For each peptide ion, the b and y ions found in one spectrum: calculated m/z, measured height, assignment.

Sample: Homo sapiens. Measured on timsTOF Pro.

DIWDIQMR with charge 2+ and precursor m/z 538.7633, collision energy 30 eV
[
"306.159","44" "y2"
"434.218","62" "y3"
"547.302","56" "y4"
"662.329","100" "y5"
"848.408","71" "y6"
]

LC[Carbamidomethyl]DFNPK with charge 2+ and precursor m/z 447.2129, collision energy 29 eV
[
"244.166","34" "y2"
"358.208","82" "y3"
"389.149","53" "b3"
"505.277","27" "y4"
"620.304","78" "y5"
"780.334","100" "y6"
]

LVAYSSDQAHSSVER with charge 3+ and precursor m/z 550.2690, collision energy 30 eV
[
"304.162","32" "y2"
"490.262","26" "y4"
"514.741","60" "y9++"
"558.257","40" "y10++"
"577.294","32" "y5"
"601.773","100" "y11++"
"683.305","38" "y12++"
"714.353","63" "y6"
"718.824","41" "y13++"
"768.358","43" "y14++"
"785.390","18" "y7"
"913.449","20" "y8"
"1028.476","40" "y9"
"1115.508","39" "y10"
"1202.540","43" "y11"
"1365.603","19" "y12"
]

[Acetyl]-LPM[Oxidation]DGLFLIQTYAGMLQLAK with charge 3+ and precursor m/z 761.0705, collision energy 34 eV
[
"416.241","88" "y8++"
"572.377","100" "y5"
"668.868","95" "y12++"
"703.417","46" "y6"
"760.439","91" "y7"
"831.476","54" "y8"
"941.511","51" "y17++"
"994.539","53" "y9"
"1095.587","48" "y10"
"1223.645","64" "y11"
]

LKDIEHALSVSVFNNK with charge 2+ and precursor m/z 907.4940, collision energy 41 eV
[
"357.213","37" "b3"
"375.199","62" "y3"
"522.267","77" "y4"
"621.336","41" "y5"
"708.367","100" "y6"
"807.436","80" "y7"
"894.468","30" "y8"
"920.520","28" "b8"
"1007.552","40" "y9"
"1078.589","39" "y10"
"1215.648","50" "y11"
"1439.789","28" "b13"
]

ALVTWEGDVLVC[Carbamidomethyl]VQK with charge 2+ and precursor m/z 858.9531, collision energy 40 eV
[
"275.171","25" "y2"
"284.197","40" "b3"
"374.240","49" "y3"
"385.245","19" "b4"
"534.270","14" "y4"
"571.324","39" "b5"
"633.339","30" "y5"
"700.366","37" "b6"
"746.423","17" "y6"
"757.388","9" "b7"
"845.491","23" "y7"
"872.415","29" "b8"
"960.518","29" "y8"
"971.483","69" "b9"
"1017.540","74" "y9"
"1084.567","18" "b10"
"1146.582","100" "y10"
"1183.636","36" "b11"
"1332.662","35" "y11"
"1433.709","93" "y12"
]

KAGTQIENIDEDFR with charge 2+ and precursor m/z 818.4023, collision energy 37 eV
[
"322.187","100" "y2"
"486.267","58" "b5"
"566.257","60" "y4"
"599.351","55" "b6"
"681.284","59" "y5"
"728.394","66" "b7"
"842.437","44" "b8"
"908.411","38" "y7"
"1037.453","31" "y8"
"1070.548","12" "b10"
"1150.537","30" "y9"
"1314.617","27" "b12"
"1436.665","44" "y12"
]

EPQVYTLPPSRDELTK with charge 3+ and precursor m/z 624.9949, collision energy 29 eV
[
"248.160","20" "y2"
"355.161","6" "b3"
"361.245","19" "y3"
"454.230","7" "b4"
"473.254","13" "y8++"
"490.287","7" "y4"
"521.780","100" "y9++"
"578.322","49" "y10++"
"605.314","4" "y5"
"617.293","12" "b5"
"628.846","78" "y11++"
"692.349","15" "b12++"
"710.378","88" "y12++"
"718.341","8" "b6"
"759.912","24" "y13++"
"761.415","11" "y6"
"813.412","11" "b14++"
"823.941","16" "y14++"
"831.425","7" "b7"
"848.447","7" "y7"
"872.467","6" "y15++"
"928.477","8" "b8"
"945.500","33" "y8"
"1025.530","11" "b9"
"1042.553","37" "y9"
"1155.637","11" "y10"
"1256.684","6" "y11"
]

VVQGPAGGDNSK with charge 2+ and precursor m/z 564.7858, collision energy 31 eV
[
"327.203","52" "b3"
"348.188","64" "y3"
"520.236","100" "y5"
"577.258","63" "y6"
"648.295","48" "y7"
"745.348","99" "y8"
"802.369","59" "y9"
"930.428","81" "y10"
]